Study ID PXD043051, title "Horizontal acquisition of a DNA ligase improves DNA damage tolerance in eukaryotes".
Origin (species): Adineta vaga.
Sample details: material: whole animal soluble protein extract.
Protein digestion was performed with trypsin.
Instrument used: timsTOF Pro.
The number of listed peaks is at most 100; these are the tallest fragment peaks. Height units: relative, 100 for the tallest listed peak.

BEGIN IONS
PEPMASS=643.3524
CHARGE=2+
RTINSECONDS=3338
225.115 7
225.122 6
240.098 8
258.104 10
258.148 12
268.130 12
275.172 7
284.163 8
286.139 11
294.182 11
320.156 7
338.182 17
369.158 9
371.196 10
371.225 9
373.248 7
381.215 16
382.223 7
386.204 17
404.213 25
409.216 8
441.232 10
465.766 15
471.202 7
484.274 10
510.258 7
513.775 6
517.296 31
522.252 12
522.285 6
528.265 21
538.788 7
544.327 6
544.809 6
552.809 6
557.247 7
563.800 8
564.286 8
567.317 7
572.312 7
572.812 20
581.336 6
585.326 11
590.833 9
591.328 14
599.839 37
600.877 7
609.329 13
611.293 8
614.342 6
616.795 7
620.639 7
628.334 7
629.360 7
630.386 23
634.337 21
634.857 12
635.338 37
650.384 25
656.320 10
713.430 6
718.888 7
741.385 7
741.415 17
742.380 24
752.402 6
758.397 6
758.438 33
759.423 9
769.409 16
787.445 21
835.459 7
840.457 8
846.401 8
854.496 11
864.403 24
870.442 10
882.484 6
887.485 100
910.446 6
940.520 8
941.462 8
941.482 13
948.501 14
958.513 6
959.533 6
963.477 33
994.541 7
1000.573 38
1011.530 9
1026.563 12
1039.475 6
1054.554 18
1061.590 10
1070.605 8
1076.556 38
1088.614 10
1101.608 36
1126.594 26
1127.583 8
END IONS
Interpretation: SPTIEQLIEQK, near certain
Modifications: none
Chemical formula: C56H96N14O20
Backbone bonds with an ion: 9 of 10
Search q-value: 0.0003
Observed mass: 1284.690 Da
Order not shown by the fragments: Q10-K11
Fragment annotation: 258.148 (a_3); 268.130 (b_3-18); 275.172 (y_2); 286.139 (b_3); 381.215 (b_4-18); 386.204 (y_3-18); 404.213 (y_3); 441.232 (int PTIE); 484.274 (int IEQL); 510.258 (b_5-18); 517.296 (y_4); 528.265 (b_5); 590.833 (y_10-18(2+)); 591.328 (y_10-17(2+)); 599.839 (y_10(2+)); 630.386 (y_5); 634.337 (precursor-18(2+)); 656.320 (b_6); 741.415 (y_6-17); 758.438 (y_6); 769.409 (b_7); 854.496 (a_8); 870.442 (y_7-17); 882.484 (b_8); 887.485 (y_7); 1000.573 (y_8); 1011.530 (b_9); 1101.608 (y_9)